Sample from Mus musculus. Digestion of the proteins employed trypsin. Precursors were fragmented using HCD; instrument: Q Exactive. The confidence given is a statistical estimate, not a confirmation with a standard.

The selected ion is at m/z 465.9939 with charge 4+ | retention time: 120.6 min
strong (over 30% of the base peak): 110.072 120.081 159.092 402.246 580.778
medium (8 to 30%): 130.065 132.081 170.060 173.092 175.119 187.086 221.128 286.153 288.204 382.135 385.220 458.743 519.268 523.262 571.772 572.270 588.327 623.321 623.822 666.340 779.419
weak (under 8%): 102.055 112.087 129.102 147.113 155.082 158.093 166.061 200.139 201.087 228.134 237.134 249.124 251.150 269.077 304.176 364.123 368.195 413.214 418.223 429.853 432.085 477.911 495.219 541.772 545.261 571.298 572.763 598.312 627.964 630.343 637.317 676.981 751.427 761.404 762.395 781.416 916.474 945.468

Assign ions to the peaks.
175.119: y_1
288.204: y_2
402.246: y_3
588.327: y_4
945.468: y_7
541.772: y_8^2+
598.312: y_9^2+
304.176: b_2
418.223: b_3
519.268: b_4
666.340: b_5
779.419: b_6
916.474: b_7
458.743: b_7^2+
523.262: b_8^2+
580.778: b_9^2+
637.317: b_10^2+
158.093: y_1-NH3
385.220: y_3-NH3
571.298: y_4-NH3
286.153: y_4-NH3^2+
761.404: b_6-H2O
762.395: b_6-NH3
571.772: b_9-H2O^2+
572.270: b_9-NH3^2+
751.427: a_6
200.139: internal NI-CO
221.128: internal TF-CO
228.134: internal NI
249.124: internal TF
251.150: internal IH
364.123: internal HED-H2O
382.135: internal HED
495.219: internal IHED
102.055: imm E
110.072: imm H
112.087: imm R-NH3
120.081: imm F
159.092: imm W

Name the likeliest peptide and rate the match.
RFNTFIHEDIWNIR, probability 99%

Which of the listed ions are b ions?
b2, b3, b4, b5, b6, b7, b8, b9 and b10.

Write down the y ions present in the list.
y1, y2, y3, y4, y7, y8 and y9.

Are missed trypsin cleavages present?
1, C-terminal to R1.